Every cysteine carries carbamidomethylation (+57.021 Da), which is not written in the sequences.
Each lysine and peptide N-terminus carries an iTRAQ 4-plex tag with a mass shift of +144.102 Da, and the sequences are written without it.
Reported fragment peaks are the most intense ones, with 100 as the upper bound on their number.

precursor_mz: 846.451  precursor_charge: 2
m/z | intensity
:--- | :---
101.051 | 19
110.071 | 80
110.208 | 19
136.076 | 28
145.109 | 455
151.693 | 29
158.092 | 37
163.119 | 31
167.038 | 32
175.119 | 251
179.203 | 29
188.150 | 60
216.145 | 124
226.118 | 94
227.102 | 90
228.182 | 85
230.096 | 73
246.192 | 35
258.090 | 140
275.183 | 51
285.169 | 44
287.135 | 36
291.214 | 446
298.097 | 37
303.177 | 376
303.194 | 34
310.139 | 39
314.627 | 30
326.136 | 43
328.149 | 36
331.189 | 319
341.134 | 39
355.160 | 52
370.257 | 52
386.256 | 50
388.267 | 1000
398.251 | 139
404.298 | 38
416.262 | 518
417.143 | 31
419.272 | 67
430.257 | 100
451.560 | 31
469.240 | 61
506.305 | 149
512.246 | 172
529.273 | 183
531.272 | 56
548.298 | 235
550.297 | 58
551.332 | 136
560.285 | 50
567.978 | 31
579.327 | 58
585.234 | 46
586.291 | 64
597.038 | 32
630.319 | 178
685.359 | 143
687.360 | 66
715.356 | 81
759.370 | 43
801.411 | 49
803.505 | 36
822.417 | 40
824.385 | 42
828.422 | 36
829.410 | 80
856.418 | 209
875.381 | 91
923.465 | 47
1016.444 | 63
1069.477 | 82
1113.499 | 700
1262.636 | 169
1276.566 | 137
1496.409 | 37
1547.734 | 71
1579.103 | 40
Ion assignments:
  291.214 y1 +K
  388.267 y2 +P
  548.298 y3 +C
  685.359 y4 +H
  822.417 y5 +H
  923.465 y6 +T
  1262.636 y9 +PEI
  331.189 b1 +W
  430.257 b2 +V
  370.257 y2-H2O
  531.272 y3-NH3
  303.194 a1
  715.356 internal PEITHH
  110.071 immonium H
  145.109 intact tag
Potential peptides:
  WVPEITHHCPK - near certain
Matched intensity: 36%; Cleavages seen: 8 of 10; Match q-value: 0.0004; Neutral mass: 1690.887 Da; Stretches of unproven order: P3-I5

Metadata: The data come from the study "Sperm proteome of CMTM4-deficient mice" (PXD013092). The sample material stems from Mus musculus. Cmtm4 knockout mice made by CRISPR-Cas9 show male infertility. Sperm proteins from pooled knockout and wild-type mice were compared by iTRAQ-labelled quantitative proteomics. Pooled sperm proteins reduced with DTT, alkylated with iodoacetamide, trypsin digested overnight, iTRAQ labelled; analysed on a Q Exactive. Sample details: material: sperm; itraq mix: Cmtm4 knockout and wild type. The peptides come from proteins digested with trypsin. Acquisition instrument: Q Exactive.